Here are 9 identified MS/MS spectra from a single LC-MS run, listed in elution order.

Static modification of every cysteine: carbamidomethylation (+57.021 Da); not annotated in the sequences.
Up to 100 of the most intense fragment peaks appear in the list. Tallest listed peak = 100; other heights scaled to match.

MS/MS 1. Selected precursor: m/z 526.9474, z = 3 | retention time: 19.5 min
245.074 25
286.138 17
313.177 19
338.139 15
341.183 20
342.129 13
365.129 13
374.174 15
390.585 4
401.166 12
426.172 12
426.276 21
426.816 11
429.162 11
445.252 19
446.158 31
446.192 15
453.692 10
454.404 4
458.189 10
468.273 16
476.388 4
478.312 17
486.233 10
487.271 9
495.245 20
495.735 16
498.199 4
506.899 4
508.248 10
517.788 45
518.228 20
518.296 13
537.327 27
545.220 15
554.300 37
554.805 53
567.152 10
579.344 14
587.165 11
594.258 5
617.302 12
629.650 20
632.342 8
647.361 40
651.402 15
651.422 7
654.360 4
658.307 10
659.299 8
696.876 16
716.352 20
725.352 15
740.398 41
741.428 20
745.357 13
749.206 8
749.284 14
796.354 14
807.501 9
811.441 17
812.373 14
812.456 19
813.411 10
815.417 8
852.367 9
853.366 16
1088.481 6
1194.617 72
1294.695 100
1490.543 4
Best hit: DAVVSGDEGVIKPHR (90%)
Mods: none
Order not shown by the fragments: D1-A2, G6-D7, E8-I11, K12-R15
Marked peaks:
b(3): 286.138
y(8)++: 468.273
y(4): 537.327
y(10)++: 554.300
y(12)++: 647.361
y(13)++: 696.876
y(11): 1194.617

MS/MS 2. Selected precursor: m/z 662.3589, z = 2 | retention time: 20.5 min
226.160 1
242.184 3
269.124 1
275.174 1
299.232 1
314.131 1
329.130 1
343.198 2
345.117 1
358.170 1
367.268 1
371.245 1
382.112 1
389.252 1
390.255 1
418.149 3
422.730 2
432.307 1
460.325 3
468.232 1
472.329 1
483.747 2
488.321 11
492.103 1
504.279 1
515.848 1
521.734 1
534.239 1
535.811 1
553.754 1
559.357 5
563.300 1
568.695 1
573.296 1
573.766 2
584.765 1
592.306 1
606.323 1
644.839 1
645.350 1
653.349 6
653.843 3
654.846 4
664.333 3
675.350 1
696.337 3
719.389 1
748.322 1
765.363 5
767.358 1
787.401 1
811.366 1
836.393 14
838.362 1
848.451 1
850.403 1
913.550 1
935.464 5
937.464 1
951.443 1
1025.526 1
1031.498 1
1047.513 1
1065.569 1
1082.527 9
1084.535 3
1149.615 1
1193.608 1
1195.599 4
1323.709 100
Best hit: KLFVACTTGAGAK (99%)
Mods: only the fixed ones
Order not shown by the fragments: T8-A10, G11-K13
Marked peaks:
b(2): 242.184
y(3): 275.174
b(3)-H2O: 371.245
b(3): 389.252
a(4): 460.325
y(10)++: 468.232
b(4): 488.321
y(6): 504.279
b(5): 559.357
precursor-H2O++: 653.349
precursor-NH3++: 653.843
b(6): 719.389
y(8)-NH3: 748.322
y(8): 765.363
y(9): 836.393
y(10): 935.464
y(11): 1082.527
y(12): 1195.599
precursor: 1323.709

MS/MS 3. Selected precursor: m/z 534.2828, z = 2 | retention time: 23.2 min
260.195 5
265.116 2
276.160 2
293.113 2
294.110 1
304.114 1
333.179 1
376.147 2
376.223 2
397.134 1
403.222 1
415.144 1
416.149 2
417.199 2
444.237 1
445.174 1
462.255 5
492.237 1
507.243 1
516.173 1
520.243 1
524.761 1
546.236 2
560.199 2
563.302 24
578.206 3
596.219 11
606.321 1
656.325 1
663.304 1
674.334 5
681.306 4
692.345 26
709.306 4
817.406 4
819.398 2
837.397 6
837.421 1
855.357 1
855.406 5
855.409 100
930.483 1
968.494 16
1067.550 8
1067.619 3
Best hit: VIYETSDLK (99%)
Mods: none
Order not shown by the fragments: S6-D7, L8-K9
Marked peaks:
y(2): 260.195
int. YE-CO: 265.116
int. YE: 293.113
int. TSD: 304.114
b(3): 376.223
int. TSDL: 417.199
y(4): 462.255
int. IYET: 507.243
y(5): 563.302
y(6)-H2O: 674.334
y(6): 692.345
y(7)-H2O: 837.397
y(7): 855.409
y(8): 968.494

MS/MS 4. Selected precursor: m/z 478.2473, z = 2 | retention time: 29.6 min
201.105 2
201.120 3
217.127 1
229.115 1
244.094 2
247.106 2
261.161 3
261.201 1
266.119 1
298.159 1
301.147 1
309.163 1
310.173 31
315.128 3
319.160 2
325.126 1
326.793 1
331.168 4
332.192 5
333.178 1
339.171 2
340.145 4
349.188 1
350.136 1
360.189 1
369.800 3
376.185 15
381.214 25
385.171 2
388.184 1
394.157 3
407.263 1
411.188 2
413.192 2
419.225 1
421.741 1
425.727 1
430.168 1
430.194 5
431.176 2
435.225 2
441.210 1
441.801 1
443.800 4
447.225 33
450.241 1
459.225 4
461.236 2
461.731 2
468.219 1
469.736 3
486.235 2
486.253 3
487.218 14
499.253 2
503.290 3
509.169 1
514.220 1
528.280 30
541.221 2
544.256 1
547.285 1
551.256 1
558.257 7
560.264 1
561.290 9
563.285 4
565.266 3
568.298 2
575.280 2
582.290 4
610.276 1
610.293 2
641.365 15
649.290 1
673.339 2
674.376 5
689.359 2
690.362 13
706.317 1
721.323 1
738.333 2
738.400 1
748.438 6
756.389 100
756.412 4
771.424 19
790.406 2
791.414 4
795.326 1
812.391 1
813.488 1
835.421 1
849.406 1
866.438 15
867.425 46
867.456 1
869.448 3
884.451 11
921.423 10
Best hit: AQDLFAYK (99%)
Mods: none
Order not shown by the fragments: Y7-K8
Marked peaks:
int. DL: 229.115
int. QD: 244.094
int. LF: 261.161
y(2): 310.173
b(3): 315.128
int. DLF: 376.185
y(3): 381.214
b(4)-NH3: 411.188
int. DLFA: 447.225
precursor-NH3++: 469.736
y(4): 528.280
a(5): 547.285
b(5)-NH3: 558.257
b(5): 575.280
y(5): 641.365
y(6): 756.389
y(7)-H2O: 866.438
y(7)-NH3: 867.425
y(7): 884.451

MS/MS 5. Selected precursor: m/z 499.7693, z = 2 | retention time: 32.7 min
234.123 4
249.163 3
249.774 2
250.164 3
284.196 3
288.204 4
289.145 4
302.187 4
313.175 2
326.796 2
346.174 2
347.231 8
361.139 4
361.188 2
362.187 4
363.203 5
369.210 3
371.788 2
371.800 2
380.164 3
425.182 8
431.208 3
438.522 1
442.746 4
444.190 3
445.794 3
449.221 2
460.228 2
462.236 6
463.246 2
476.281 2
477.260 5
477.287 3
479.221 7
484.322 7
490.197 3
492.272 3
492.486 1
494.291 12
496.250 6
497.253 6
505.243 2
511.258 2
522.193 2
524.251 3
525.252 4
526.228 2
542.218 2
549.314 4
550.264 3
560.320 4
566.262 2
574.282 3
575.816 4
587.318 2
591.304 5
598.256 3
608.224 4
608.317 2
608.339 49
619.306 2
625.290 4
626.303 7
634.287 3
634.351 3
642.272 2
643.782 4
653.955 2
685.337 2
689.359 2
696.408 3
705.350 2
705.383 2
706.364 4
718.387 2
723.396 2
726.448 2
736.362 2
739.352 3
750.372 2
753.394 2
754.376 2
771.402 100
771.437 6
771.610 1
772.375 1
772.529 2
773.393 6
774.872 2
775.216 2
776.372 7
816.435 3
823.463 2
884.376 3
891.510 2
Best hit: GGIYNFVTK (99%)
Mods: none
Order not shown by the fragments: V7-K9
Marked peaks:
y(3): 347.231
int. NFV: 361.188
int. YNF: 425.182
y(7)++: 442.746
int. NFVT: 462.236
y(4)-H2O: 476.281
y(4): 494.291
b(5): 505.243
int. YNFV: 524.251
y(5)-NH3: 591.304
y(5): 608.339
b(6)-H2O: 634.287
y(6)-H2O: 753.394
y(6)-NH3: 754.376
y(6): 771.402

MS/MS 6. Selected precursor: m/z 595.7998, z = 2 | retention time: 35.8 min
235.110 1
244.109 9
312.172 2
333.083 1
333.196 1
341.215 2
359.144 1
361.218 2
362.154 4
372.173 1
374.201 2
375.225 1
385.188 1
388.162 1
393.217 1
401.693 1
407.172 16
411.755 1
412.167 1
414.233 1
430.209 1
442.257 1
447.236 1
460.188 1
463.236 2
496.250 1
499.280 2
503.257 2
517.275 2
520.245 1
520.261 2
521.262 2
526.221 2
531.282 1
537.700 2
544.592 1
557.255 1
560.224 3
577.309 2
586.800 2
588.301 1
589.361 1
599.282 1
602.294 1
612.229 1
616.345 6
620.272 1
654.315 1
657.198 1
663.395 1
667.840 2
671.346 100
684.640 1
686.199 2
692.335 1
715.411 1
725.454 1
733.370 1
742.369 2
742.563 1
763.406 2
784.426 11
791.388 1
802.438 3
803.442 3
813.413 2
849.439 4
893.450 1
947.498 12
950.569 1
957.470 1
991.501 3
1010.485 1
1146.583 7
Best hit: GWYLPGGGVER (90%)
Mods: none
Order not shown by the fragments: G1-W2, P5-G6, G7-R11
Marked peaks:
b(2): 244.109
b(3): 407.172
int. WYL: 463.236
y(5): 517.275
b(4): 520.261
precursor-H2O++: 586.800
y(7)-NH3: 654.315
y(7): 671.346
y(8): 784.426
y(9): 947.498

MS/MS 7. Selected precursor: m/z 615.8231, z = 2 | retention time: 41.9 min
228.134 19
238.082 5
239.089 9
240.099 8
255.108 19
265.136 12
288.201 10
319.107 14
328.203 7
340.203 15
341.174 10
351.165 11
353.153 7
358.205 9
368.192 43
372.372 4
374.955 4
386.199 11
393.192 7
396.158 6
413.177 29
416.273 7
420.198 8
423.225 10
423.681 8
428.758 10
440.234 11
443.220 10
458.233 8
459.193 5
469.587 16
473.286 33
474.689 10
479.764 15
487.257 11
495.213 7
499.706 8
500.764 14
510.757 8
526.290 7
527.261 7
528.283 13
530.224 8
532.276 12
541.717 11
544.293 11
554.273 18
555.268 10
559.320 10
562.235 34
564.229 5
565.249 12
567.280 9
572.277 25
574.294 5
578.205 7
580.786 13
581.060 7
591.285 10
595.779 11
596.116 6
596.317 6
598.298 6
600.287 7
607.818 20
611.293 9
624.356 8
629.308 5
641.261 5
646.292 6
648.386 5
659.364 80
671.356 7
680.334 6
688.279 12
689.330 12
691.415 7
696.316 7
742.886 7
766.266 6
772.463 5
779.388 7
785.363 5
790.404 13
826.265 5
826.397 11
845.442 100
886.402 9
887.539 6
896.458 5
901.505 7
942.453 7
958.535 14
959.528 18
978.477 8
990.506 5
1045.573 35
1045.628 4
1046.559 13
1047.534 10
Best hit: NASIWWGAVAR (99%)
Mods: none
Order not shown by the fragments: N1-A2, G7-R11
Marked peaks:
int. GAV: 228.134
b(3)-H2O: 255.108
y(3)-NH3: 328.203
b(4)-H2O: 368.192
b(4): 386.199
y(7)++: 423.225
y(5): 473.286
y(8)++: 479.764
a(5): 544.293
b(5)-H2O: 554.273
b(5): 572.277
y(6): 659.364
y(7): 845.442
y(8): 958.535
y(9): 1045.573

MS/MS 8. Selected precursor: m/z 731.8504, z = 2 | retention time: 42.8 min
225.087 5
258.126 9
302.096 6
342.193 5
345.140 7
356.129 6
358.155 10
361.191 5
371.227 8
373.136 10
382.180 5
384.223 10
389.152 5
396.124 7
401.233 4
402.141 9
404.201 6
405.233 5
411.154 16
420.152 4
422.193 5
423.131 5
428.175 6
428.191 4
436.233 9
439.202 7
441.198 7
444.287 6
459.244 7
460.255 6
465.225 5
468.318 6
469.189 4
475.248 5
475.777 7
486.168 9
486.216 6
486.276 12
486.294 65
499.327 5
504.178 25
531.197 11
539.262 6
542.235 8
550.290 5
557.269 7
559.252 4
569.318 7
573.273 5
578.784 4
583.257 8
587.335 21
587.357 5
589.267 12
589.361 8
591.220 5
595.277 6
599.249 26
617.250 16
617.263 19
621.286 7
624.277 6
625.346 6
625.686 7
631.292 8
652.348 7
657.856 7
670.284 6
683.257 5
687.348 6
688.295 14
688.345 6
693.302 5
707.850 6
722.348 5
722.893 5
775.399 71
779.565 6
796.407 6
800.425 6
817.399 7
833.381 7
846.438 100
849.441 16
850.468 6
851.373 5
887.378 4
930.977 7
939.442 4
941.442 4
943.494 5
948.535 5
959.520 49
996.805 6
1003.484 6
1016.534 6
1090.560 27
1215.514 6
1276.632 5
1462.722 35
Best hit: DAGEMLAGMTPELK (99%)
Mods: none
Order not shown by the fragments: D1-A2, G3-E4, G8-M9, P11-K14
Marked peaks:
a(4): 345.140
y(3)-H2O: 371.227
b(4): 373.136
b(5)-H2O: 486.168
y(4): 486.294
b(5): 504.178
y(5)-H2O: 569.318
y(5): 587.335
a(6): 589.267
b(6)-H2O: 599.249
b(6): 617.263
b(7)-H2O: 670.284
b(7): 688.295
y(7): 775.399
y(8): 846.438
y(9): 959.520
y(10): 1090.560
y(12): 1276.632

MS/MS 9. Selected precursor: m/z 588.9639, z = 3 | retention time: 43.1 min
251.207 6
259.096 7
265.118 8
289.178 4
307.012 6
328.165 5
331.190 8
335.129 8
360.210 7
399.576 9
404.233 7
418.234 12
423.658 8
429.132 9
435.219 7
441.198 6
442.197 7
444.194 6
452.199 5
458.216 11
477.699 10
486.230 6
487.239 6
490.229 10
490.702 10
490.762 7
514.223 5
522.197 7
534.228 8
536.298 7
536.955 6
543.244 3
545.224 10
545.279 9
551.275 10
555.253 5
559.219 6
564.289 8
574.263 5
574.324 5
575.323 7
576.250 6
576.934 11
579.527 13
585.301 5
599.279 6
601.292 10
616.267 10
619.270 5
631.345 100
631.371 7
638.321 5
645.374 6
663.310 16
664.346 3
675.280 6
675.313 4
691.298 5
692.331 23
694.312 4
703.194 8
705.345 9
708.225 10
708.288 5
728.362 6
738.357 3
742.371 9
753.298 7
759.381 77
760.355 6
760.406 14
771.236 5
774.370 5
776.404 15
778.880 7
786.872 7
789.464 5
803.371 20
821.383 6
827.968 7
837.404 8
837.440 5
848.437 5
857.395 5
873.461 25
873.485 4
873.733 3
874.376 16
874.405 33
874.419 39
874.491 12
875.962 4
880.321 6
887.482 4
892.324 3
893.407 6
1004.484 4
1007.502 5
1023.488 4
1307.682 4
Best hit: AGTPMSYLALEGGVEAAK (90%)
Mods: none
Order not shown by the fragments: A1-M5, S6-Y7, L10-E11, G13-V14, E15-K18
Marked peaks:
y(4): 418.234
y(6): 574.324
y(7): 631.345
b(7): 708.288
y(8)-H2O: 742.371
y(15)-H2O++: 759.381
b(8)-H2O: 803.371
b(8): 821.383
y(9): 873.461
b(9)-H2O: 874.419
y(13): 1307.682

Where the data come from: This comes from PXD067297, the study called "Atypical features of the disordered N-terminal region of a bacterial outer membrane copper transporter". Derived from Caulobacter vibrioides NA1000. Periplasmic/OM extraction with Zwittergent, FASP digestion with trypsin or trypsin/Glu-C, nanoElute C18 column, timsTOF Pro PASEF, Mascot search. Recorded for this sample: strain: NA1000; medium: PYE. Protease for the digest: trypsin. The peptides were measured on timsTOF Pro.